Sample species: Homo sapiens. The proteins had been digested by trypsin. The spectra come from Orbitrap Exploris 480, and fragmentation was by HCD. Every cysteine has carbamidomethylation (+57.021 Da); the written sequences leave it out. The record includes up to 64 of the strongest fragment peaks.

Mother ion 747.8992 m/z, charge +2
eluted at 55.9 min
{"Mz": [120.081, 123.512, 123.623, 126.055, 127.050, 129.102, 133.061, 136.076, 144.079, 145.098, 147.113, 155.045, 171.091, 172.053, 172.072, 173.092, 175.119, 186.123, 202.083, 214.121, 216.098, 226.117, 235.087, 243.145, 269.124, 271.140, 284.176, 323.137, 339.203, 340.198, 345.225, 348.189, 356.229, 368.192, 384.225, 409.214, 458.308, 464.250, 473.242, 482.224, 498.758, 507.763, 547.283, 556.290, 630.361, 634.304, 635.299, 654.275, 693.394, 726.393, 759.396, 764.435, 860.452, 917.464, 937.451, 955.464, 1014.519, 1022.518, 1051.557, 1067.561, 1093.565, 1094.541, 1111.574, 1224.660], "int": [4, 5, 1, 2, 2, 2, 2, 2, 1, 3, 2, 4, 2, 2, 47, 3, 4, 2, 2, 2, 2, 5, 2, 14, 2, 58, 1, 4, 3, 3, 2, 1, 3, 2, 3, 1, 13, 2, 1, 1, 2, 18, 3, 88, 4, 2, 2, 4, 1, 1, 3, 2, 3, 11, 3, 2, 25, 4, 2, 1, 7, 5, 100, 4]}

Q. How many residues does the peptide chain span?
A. It has 15 residues.

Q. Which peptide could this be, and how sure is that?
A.
- GNVLPPGTEGDIGIR (0.99)

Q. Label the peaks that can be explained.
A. a2 = 144.079; b2-NH3 = 155.045; b2 = 172.072; y1 = 175.119; a3 = 243.145; b3 = 271.140; y3 = 345.225; a4 = 356.229; b4 = 384.225; y4 = 458.308; b5-NH3 = 464.250; int(PPGTE) = 482.224; y10-H2O^2 = 498.758; y10^2 = 507.763; y11-H2O^2 = 547.283; y11^2 = 556.290; y6 = 630.361; y7 = 759.396; y8 = 860.452; y9 = 917.464; y10 = 1014.519; y11-H2O = 1093.565; y11-NH3 = 1094.541; y11 = 1111.574; y12 = 1224.660

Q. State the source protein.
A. Acyl-coenzyme A synthetase ACSM2A, mitochondrial (ACSM2A, Q08AH3), residues 399 to 413 (other genes whose proteins hold it: 1).

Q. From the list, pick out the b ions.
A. b2, b3 and b4.